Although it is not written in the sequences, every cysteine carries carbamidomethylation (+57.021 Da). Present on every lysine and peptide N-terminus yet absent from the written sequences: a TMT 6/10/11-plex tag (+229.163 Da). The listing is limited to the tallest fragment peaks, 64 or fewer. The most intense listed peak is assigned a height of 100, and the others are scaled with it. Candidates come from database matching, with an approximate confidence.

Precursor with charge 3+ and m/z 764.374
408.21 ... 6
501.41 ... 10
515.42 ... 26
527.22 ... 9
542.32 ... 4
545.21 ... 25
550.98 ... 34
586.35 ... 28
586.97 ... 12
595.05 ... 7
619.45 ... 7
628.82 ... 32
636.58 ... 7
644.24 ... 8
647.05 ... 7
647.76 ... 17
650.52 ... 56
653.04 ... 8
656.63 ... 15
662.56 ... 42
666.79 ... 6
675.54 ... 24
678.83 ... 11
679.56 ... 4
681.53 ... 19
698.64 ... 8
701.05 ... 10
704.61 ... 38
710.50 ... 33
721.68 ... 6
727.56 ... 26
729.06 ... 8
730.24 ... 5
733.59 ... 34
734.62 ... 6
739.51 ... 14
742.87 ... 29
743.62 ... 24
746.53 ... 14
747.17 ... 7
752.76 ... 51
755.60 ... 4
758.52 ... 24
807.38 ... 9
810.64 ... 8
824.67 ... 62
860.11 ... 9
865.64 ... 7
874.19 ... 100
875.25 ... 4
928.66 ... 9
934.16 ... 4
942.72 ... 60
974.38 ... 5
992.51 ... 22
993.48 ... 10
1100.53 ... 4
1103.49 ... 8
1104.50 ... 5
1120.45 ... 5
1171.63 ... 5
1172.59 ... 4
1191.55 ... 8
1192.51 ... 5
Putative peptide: RAVANCQAAQGQYVHTGSSG
Certainty: firm, 99%
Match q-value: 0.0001; Protein's organism: Rattus norvegicus; Measured neutral mass: 2290.100 Da; Peptide ends: one end was not made by the enzyme; Residues whose order the peaks leave open: R1-Q7
Fragment ions: {"y(5)": 408.21, "b(7)^2": 515.42, "y(6)-H2O": 527.22, "y(6)": 545.21, "b(8)^2": 550.98, "b(9)^2": 586.35, "b(15)^3": 628.82, "y(7)": 644.24, "b(10)^2": 650.52, "b(16)^3": 662.56, "b(11)^2": 678.83, "b(17)^3": 681.53, "b(18)^3": 710.50, "b(19)^3": 739.51, "b(12)^2": 742.87, "precursor-H2O^3": 758.52, "y(8)": 807.38, "b(13)^2": 824.67, "b(14)^2": 874.19, "b(15)^2": 942.72, "y(10)-H2O": 974.38, "y(10)": 992.51, "y(10) isotope": 993.48, "b(8)": 1100.53, "y(11)-NH3": 1103.49, "y(11)-NH3 isotope": 1104.50, "y(11)": 1120.45, "b(9)": 1171.63, "b(9) isotope": 1172.59, "y(12)": 1191.55, "y(12) isotope": 1192.51}

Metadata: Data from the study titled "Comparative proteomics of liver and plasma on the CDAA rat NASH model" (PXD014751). Biological source: Rattus norvegicus. The sample: strain: Han Wistar (RjHan:WI); time: 12 weeks on diet; diet: CDAA and CSAA animals mixed in one TMT plex. The proteins underwent trypsin digestion. Data were collected with CID fragmentation on Orbitrap Fusion Lumos. Low-resolution MS/MS; allow 0.5 m/z on fragment masses.